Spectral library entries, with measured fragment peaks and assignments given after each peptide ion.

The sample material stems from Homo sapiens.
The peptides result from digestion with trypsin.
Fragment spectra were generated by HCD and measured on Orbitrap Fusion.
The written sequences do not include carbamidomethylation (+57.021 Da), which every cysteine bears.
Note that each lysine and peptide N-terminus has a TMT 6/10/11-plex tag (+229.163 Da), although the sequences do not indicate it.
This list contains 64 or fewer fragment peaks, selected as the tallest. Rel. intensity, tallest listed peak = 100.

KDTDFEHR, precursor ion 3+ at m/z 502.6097
110.071;52.58 [immonium H]
136.076;8.37
158.092;7.36 [y1-NH3]
171.113;10.45
175.119;66.48 [y1]
181.097;12.47
199.108;11.89
230.170;23.32 [intact tag]
242.150;13.32
248.181;13.92
252.134;10.44
270.144;9.42
295.151;6.16 [y2-NH3]
312.178;71.58 [y2]
315.738;7.55
325.700;17.35
339.166;12.55
351.731;47.16 [b2²⁺]
357.177;12.81
376.275;29.72
382.242;6.07
428.233;6.65
431.777;6.41
447.312;17.78
454.245;79.14
459.768;73.93 [b4²⁺]
470.774;31.65
481.311;26.38
482.598;18.34
487.932;6.05
488.269;9.13
494.301;10.02
496.606;16.83 [precursor-H2O³⁺]
496.937;22.39 [precursor-NH3³⁺]
513.338;31.23
533.304;14.74 [b5²⁺]
534.345;67.31
541.391;7.65
552.790;10.53
581.301;10.81
583.827;34.49
587.372;7.04
588.288;32.01 [y4]
597.323;7.73
597.824;100.00 [b6²⁺]
605.859;11.75
638.828;7.06
647.429;18.40
650.395;18.90
652.357;13.70
665.837;8.54
666.351;20.97 [b7²⁺]
667.343;10.41
674.345;45.46
674.846;80.34
678.449;15.92
734.462;27.82
761.405;9.02
804.364;23.75 [y6]
805.499;31.80
906.547;13.91
966.605;64.23
1037.510;9.03
1194.646;14.29 [b6]
Certainty: high

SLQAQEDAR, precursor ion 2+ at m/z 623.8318
111.278;1.79
112.087;1.40 [immonium R-NH3]
114.066;1.15
116.070;1.20
158.092;4.65 [y1-NH3]
173.455;4.48
173.465;1.20
175.119;12.87 [y1]
229.129;4.96 [y2-NH3]
230.113;5.21
230.170;11.68 [intact tag]
239.095;1.10
246.156;100.00 [y2]
248.181;2.71
289.207;2.86 [a1]
301.151;1.21
307.650;1.59
315.195;1.90
317.202;9.19 [b1]
344.156;2.34 [y3-NH3]
361.183;6.49 [y3]
364.193;1.53
399.711;2.16
402.290;2.89 [a2]
430.286;9.31 [b2]
473.230;3.11
490.227;1.19 [y4]
530.351;1.62 [a3]
558.345;17.94 [b3]
601.389;1.66 [a4]
602.823;2.13
614.292;2.04
614.828;5.56 [precursor-H2O²⁺]
615.324;6.25 [precursor-NH3²⁺]
618.285;1.44 [y5]
629.382;12.52 [b4]
689.321;5.97 [y6]
727.376;1.19
729.444;2.09 [a5]
757.441;11.81 [b5]
798.414;2.12
800.355;2.00 [y7-NH3]
817.380;6.60 [y7]
856.917;1.24
858.492;2.00 [a6]
881.453;1.63
886.484;10.38 [b6]
904.499;1.51
929.527;2.54
930.459;6.04 [y8]
945.449;1.50
983.500;2.15 [b7-H2O]
984.488;4.03 [b7-NH3]
1000.508;2.87
1001.511;75.27 [b7]
1017.496;8.87
1071.511;1.42
1072.538;5.55 [b8]
1074.523;1.49
1075.523;1.52
1088.531;9.98
1089.533;20.79
1090.535;21.93
1092.542;24.43
Certainty: high